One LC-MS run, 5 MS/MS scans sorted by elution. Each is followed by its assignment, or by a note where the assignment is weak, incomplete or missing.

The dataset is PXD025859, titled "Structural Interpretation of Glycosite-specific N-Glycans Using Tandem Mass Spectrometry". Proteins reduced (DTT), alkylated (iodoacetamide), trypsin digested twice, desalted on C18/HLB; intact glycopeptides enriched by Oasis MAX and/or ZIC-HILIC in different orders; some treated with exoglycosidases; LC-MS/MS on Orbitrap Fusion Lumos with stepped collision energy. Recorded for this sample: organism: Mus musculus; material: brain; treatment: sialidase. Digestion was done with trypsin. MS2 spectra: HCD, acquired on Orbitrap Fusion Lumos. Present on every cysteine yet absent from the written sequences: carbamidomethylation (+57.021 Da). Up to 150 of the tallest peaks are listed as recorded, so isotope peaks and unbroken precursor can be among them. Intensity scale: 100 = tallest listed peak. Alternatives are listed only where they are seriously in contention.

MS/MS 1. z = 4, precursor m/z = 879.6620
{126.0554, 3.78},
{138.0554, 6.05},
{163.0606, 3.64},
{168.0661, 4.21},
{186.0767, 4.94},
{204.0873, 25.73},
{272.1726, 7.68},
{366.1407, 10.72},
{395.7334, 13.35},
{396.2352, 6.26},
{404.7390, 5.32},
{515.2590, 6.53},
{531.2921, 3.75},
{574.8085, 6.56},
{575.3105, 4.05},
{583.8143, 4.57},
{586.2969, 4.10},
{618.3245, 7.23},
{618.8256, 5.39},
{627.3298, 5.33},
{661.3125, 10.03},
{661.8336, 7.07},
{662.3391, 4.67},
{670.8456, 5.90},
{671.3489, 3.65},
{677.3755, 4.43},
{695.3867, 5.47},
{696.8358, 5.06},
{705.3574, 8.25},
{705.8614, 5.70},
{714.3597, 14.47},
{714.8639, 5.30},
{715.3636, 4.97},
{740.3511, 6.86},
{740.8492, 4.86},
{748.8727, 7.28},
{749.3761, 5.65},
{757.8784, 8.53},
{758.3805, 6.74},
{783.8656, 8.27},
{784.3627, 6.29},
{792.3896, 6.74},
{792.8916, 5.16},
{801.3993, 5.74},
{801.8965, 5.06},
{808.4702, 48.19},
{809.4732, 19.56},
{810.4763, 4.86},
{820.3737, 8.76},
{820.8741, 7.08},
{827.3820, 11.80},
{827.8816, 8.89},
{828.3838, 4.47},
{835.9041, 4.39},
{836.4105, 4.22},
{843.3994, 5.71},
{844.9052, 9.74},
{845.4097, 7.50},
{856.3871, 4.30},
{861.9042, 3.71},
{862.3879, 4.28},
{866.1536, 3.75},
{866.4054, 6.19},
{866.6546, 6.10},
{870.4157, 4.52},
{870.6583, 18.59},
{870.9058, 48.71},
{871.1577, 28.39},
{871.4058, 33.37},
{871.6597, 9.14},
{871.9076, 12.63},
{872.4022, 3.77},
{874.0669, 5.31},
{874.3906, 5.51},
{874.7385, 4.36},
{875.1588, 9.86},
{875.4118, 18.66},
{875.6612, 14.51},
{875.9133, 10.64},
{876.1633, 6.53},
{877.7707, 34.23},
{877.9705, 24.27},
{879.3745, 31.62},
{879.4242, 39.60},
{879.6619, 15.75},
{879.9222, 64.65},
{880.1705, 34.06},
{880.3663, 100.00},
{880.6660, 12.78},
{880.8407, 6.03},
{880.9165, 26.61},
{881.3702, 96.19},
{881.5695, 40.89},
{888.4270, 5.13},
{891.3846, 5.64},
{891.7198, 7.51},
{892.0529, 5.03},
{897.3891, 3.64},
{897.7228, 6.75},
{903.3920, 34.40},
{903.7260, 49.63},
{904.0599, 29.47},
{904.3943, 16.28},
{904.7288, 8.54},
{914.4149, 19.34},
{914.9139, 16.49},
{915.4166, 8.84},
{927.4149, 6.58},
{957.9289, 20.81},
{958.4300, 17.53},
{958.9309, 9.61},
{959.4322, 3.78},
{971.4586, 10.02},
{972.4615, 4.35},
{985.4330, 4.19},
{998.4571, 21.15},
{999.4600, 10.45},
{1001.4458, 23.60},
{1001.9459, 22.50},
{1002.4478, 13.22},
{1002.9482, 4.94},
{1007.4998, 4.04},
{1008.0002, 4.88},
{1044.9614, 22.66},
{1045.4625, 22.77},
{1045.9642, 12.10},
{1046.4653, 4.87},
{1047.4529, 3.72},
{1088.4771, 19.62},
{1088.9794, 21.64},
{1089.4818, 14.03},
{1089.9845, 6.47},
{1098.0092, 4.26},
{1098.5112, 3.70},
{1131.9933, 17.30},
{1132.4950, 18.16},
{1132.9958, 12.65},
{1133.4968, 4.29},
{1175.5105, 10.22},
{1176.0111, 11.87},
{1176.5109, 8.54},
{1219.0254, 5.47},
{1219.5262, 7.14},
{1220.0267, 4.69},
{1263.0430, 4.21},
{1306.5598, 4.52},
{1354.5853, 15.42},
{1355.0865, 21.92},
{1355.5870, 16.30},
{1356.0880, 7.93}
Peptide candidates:
1. FSPIQESRDLEPDYSTYMTSSSTSSLGGITTR isolated at M+2 (confidence 40%)
2. FSPIQ[+0.9840]ESRDLEPDYSTYMTSSSTSSLGGITTR isolated at M+1 (confidence 15%)
3. anything else (confidence 45%)
A deamidated peptide is hard to tell from a heavier isotope of the unmodified one.
Annotation (top candidate): y12++ at 583.8143, y13++ at 627.3298, b13++ at 757.8784, y11-H2O++ at 531.2921, y12-H2O++ at 574.8085, y13-H2O++ at 618.3245, y21-NH3++ at 1098.0092, b13-H2O++ at 748.8727, y12-H2O++ M+1 at 575.3105, y13-H2O++ M+1 at 618.8256, b13-H2O++ M+1 at 749.3761, b13++ M+1 at 758.3805, y21-NH3++ M+1 at 1098.5112

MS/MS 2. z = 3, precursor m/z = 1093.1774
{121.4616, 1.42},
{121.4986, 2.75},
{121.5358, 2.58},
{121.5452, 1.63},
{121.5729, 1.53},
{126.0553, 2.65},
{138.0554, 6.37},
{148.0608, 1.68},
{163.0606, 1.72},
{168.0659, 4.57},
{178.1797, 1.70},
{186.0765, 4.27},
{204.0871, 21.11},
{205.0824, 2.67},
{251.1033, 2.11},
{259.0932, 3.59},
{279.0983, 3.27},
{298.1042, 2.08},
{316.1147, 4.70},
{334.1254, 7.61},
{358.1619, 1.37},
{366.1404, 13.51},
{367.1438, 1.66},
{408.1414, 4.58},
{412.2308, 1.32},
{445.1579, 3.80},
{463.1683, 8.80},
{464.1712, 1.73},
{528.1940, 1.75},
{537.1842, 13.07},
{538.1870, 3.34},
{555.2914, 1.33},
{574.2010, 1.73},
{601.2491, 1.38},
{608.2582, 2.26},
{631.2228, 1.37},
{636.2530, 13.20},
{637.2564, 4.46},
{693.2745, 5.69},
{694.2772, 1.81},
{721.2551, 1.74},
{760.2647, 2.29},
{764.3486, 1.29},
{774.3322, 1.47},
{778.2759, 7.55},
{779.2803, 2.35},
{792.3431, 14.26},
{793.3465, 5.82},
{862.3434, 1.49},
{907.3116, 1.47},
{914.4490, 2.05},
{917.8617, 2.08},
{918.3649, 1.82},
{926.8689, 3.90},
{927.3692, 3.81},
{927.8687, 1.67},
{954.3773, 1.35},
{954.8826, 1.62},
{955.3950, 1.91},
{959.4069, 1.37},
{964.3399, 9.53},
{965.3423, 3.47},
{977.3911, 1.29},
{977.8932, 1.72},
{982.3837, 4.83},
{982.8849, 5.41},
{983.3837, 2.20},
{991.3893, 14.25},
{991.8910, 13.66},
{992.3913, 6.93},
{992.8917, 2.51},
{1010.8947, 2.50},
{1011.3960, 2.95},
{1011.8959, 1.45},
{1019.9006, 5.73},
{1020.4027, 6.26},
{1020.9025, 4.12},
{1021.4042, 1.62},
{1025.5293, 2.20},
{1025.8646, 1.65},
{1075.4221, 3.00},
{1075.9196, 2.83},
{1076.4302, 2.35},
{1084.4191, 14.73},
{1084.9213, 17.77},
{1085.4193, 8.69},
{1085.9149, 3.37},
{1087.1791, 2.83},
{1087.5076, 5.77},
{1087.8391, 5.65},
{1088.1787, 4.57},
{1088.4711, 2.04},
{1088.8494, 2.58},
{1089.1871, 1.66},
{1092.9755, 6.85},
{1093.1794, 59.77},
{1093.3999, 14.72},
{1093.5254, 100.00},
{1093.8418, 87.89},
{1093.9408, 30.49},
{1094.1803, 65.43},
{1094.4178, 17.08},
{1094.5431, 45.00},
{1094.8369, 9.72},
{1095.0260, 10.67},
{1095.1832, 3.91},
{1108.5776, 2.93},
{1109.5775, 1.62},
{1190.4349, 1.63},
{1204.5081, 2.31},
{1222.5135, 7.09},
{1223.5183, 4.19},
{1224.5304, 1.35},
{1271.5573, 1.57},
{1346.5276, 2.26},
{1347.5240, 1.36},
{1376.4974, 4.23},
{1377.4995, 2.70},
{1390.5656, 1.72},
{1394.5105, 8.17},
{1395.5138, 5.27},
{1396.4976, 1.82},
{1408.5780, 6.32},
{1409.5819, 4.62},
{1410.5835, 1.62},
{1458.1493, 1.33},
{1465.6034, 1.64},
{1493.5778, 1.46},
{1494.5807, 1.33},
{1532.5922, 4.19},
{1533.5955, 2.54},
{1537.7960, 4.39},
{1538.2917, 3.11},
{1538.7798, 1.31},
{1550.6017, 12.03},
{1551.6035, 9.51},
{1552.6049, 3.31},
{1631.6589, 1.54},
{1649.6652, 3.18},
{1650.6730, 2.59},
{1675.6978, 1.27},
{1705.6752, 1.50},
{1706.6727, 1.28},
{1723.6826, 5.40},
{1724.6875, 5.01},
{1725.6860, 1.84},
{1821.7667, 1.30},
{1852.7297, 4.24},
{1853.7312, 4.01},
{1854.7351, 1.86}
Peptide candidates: not identified

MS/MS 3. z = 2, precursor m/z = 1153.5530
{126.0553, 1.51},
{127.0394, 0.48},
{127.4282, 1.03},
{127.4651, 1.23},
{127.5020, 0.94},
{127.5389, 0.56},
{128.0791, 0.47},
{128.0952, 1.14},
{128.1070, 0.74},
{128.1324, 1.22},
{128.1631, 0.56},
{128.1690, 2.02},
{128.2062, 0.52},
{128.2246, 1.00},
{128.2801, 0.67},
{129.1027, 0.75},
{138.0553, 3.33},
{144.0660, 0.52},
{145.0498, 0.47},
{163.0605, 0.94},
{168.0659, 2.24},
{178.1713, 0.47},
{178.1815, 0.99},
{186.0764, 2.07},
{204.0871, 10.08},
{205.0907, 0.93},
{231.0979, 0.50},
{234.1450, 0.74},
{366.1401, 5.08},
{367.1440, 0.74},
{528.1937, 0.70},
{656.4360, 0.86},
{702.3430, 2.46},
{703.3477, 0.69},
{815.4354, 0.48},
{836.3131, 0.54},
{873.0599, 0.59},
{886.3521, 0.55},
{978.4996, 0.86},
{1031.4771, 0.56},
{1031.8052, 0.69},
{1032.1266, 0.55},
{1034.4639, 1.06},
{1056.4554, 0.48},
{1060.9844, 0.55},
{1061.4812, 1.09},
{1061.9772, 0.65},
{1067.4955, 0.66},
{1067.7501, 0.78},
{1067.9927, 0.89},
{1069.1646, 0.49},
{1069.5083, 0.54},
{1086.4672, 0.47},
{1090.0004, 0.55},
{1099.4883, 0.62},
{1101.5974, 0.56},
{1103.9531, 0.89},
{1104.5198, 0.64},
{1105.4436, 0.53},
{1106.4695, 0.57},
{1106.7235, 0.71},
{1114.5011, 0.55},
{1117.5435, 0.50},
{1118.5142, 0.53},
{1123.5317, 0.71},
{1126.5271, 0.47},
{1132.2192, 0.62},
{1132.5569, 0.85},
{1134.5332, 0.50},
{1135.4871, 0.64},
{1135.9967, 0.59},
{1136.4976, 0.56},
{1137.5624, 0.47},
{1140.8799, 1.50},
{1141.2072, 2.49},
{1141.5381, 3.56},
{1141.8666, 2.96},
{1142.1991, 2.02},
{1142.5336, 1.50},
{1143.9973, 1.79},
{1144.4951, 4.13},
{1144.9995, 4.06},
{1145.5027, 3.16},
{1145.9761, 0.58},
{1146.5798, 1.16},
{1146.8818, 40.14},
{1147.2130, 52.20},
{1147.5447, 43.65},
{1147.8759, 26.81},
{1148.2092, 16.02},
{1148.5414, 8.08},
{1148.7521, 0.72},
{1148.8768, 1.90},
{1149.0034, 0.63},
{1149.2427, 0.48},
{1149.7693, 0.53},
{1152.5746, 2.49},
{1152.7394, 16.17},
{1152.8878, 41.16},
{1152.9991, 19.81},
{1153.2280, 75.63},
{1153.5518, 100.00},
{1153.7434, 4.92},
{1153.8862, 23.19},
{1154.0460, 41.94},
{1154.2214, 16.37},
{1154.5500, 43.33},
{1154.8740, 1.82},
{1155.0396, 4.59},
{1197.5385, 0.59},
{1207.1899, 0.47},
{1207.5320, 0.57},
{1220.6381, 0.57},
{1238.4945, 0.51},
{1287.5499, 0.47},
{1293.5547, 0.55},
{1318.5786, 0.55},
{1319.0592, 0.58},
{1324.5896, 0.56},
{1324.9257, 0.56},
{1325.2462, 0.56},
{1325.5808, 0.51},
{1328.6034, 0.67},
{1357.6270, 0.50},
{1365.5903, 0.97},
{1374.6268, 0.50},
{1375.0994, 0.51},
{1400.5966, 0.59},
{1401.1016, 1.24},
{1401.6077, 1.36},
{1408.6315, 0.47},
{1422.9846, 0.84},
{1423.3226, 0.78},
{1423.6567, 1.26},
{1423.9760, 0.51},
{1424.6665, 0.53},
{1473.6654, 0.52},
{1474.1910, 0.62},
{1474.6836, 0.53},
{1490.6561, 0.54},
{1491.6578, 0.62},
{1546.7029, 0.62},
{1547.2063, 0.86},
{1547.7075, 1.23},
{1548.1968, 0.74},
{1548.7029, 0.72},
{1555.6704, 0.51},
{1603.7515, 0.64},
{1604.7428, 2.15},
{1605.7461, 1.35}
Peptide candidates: unassigned

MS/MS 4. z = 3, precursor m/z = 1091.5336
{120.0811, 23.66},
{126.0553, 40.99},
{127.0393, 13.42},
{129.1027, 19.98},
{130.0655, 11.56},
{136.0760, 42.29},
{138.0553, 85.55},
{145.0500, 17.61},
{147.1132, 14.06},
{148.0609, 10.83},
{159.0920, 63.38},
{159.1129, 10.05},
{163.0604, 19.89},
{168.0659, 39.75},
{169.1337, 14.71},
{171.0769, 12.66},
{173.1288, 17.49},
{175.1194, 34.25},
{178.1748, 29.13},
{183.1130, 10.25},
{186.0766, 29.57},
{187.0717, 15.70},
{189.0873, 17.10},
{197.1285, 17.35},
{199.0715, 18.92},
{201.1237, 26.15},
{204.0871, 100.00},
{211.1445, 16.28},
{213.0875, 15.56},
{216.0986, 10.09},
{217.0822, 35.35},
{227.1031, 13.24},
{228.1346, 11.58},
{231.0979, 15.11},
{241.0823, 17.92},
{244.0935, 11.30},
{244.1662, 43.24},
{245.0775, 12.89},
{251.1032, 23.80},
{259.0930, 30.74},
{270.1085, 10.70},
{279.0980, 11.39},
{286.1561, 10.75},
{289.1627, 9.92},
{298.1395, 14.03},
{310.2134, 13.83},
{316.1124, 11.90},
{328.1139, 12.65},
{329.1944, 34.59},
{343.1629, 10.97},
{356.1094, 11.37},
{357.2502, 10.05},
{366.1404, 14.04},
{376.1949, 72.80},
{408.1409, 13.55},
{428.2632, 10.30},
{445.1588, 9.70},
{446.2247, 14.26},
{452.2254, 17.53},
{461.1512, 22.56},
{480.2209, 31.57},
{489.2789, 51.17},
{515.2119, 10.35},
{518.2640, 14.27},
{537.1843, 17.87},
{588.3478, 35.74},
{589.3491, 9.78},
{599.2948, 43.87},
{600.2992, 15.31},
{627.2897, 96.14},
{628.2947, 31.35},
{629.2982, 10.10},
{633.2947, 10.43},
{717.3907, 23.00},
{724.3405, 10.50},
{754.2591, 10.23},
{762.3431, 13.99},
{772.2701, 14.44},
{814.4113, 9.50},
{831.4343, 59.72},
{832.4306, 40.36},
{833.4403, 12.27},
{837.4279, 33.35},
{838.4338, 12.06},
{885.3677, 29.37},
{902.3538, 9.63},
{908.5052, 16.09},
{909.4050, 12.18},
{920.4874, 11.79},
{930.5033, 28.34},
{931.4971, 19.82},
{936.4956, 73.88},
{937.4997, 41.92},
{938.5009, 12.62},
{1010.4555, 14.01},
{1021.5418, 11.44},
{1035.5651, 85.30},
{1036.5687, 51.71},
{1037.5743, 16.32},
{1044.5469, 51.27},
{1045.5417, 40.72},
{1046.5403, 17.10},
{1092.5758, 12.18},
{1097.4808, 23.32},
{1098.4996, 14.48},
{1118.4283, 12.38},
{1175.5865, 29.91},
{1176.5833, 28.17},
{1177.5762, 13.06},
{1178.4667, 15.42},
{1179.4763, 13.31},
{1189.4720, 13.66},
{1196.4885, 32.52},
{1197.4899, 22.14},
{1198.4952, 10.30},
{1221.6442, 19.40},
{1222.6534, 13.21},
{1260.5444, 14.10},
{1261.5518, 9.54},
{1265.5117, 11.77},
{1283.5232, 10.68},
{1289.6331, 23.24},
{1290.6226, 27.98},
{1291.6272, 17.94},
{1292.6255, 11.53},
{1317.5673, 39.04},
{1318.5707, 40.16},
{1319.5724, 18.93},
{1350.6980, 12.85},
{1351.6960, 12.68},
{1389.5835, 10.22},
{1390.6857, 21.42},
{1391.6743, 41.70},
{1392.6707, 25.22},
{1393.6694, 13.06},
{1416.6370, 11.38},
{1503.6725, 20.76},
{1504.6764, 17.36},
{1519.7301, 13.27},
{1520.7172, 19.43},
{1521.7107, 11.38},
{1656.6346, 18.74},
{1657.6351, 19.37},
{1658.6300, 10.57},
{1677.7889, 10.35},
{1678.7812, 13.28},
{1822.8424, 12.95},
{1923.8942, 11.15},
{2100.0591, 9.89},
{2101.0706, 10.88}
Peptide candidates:
1. LNDHFPLVVWQ[+0.9840]TGSGTQ[+0.9840]TNMNVNEVISNR (confidence 40%)
2. LNDHFPLVVWQTGSGTQ[+0.9840]TN[+0.9840]MNVNEVISNR (confidence 30%)
3. LNDHFPLVVWQ[+0.9840]TGSGTQTN[+0.9840]MNVNEVISNR (confidence 15%)
4. LNDHFPLVVWQTGSGTQTN[+0.9840]MNVNEVISNR isolated at M+1 (confidence 5%)
Annotation (top candidate): y1+ at 175.1194, y2+ at 289.1627, y3+ at 376.1949, y4+ at 489.2789, y5+ at 588.3478, y6+ at 717.3907, y7+ at 831.4343, y8+ at 930.5033, y9+ at 1044.5469, y10+ at 1175.5865, y11+ at 1289.6331, y12+ at 1390.6857, y13+ at 1519.7301, y15+ at 1677.7889, b2+ at 228.1346, b3+ at 343.1629, b4+ at 480.2209, b5+ at 627.2897, b6+ at 724.3405, b7+ at 837.4279, b8+ at 936.4956, b9+ at 1035.5651, b10+ at 1221.6442, b11+ at 1350.6980, y7-NH3+ at 814.4113, a4+ at 452.2254, a5+ at 599.2948, a8+ at 908.5052, int. PLV at 310.2134, imm(F) at 120.0811, imm(W) at 159.0920, y5+ M+1 at 589.3491, a5+ M+1 at 600.2992, b5+ M+1 at 628.2947, b5+ M+2 at 629.2982, y7+ M+1 at 832.4306, y7+ M+2 at 833.4403, b7+ M+1 at 838.4338, b8+ M+1 at 937.4997, b8+ M+2 at 938.5009, b9+ M+1 at 1036.5687, b9+ M+2 at 1037.5743, y9+ M+1 at 1045.5417, y9+ M+2 at 1046.5403, y10+ M+1 at 1176.5833, b10+ M+1 at 1222.6534, b11+ M+1 at 1351.6960, y15+ M+1 at 1678.7812

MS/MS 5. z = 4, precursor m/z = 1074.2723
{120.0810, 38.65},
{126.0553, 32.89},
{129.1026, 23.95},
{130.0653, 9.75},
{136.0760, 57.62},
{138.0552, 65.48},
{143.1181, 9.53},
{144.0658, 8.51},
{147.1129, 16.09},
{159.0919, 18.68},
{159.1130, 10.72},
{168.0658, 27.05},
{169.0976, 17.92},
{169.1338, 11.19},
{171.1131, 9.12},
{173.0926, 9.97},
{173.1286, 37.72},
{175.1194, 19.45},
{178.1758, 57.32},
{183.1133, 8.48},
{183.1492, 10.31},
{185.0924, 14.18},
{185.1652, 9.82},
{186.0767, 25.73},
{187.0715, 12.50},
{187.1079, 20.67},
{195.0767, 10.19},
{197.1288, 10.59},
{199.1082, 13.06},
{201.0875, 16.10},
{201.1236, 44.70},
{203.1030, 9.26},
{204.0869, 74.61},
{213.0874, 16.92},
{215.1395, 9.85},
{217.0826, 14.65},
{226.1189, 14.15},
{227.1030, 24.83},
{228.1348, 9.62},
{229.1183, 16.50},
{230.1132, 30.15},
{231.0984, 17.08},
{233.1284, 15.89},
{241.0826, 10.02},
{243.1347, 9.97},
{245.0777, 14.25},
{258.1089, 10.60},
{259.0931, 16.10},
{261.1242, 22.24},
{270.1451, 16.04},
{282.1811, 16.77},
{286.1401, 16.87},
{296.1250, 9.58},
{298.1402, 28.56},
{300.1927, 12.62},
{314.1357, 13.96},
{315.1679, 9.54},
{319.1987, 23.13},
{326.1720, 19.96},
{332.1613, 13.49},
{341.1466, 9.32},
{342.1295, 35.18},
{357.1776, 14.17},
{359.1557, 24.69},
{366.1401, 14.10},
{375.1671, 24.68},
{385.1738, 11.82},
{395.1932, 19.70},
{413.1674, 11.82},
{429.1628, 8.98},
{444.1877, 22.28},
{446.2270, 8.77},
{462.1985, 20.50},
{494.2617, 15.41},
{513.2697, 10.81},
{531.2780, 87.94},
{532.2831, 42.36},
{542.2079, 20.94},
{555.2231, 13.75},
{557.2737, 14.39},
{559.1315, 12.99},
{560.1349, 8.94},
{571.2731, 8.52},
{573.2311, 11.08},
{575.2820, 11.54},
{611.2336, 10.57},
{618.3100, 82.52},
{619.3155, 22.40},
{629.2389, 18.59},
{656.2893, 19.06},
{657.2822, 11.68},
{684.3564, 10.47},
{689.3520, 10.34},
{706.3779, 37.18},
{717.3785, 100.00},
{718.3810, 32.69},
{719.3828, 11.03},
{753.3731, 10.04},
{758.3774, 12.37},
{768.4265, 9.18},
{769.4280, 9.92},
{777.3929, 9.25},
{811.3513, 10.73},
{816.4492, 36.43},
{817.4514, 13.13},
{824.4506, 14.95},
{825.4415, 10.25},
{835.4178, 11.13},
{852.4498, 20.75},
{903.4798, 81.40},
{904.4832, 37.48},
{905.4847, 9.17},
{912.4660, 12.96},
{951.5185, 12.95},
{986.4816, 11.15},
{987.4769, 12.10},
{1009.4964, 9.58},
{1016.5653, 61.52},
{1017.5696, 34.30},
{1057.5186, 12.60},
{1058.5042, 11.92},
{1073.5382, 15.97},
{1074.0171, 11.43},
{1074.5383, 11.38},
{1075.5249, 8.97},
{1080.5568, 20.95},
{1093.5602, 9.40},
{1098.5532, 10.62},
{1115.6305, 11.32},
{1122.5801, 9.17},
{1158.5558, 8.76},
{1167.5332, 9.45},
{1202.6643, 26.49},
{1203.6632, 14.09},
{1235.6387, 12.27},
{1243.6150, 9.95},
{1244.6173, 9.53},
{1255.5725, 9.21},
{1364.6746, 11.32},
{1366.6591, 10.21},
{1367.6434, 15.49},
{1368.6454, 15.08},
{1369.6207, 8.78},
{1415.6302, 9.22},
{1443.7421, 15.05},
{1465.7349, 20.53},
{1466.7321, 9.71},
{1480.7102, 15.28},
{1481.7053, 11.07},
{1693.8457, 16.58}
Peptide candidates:
1. TQEPAEPQ[+0.9840]KDELLGFTDQSFSPEDAESLSVLSVVSPDTAK isolated at M+1 (confidence 80%)
2. TQEPAEPQKDELLGFTDQ[+0.9840]SFSPEDAESLSVLSVVSPDTAK isolated at M+1 (confidence 10%)
Source protein: Microtubule-associated protein 1A (Map1a, Q9QYR6)
Annotation (top candidate): y1+ at 147.1129, y3+ at 319.1987, y5+ at 531.2780, y6+ at 618.3100, y7+ at 717.3785, y8+ at 816.4492, y9+ at 903.4798, y10+ at 1016.5653, y11+ at 1115.6305, y12+ at 1202.6643, b2+ at 230.1132, b3+ at 359.1557, b6+ at 656.2893, b12+ at 1367.6434, b13+ at 1480.7102, y1-H2O+ at 129.1026, y2-NH3+ at 201.1236, y5-H2O+ at 513.2697, b2-NH3+ at 213.0874, b3-H2O+ at 341.1466, b3-NH3+ at 342.1295, precursor++++ at 1074.0171, int. LSV-H2O at 282.1811, int. SPE-H2O at 296.1250, int. EPA at 298.1402, int. LSV at 300.1927, int. SPE at 314.1357, int. FSP at 332.1613, int. PDTA at 385.1738, int. PAEP at 395.1932, int. PEDA at 413.1674, int. SPED at 429.1628, int. PEDAE at 542.2079, int. PEDAES at 629.2389, imm(F) at 120.0810, y5+ M+1 at 532.2831, y6+ M+1 at 619.3155, y7+ M+1 at 718.3810, y7+ M+2 at 719.3828, y8+ M+1 at 817.4514, y9+ M+1 at 904.4832, y9+ M+2 at 905.4847, y10+ M+1 at 1017.5696, y12+ M+1 at 1203.6632, b12+ M+1 at 1368.6454, b13+ M+1 at 1481.7053